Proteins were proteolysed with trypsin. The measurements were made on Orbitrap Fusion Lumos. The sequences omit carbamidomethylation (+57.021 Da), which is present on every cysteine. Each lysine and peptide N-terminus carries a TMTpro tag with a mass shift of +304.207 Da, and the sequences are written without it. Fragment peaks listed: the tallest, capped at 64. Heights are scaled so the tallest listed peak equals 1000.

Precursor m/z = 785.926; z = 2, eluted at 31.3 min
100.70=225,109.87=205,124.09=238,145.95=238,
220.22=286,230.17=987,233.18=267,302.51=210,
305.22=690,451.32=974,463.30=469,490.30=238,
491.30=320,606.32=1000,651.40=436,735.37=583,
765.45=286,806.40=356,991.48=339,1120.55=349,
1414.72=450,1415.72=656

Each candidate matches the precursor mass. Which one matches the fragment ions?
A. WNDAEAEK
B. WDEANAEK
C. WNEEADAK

Selected: B, WDEANAEK. b and y ions matched: 4 for A, 8 for B and 2 for C.

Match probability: 0.99
Labelled peaks: 305.22 whole tag | 451.32 y1 | 463.30 a1 | 491.30 b1 | 606.32 b2 | 651.40 y3 | 735.37 b3 | 765.45 y4 | 806.40 b4 | 991.48 b6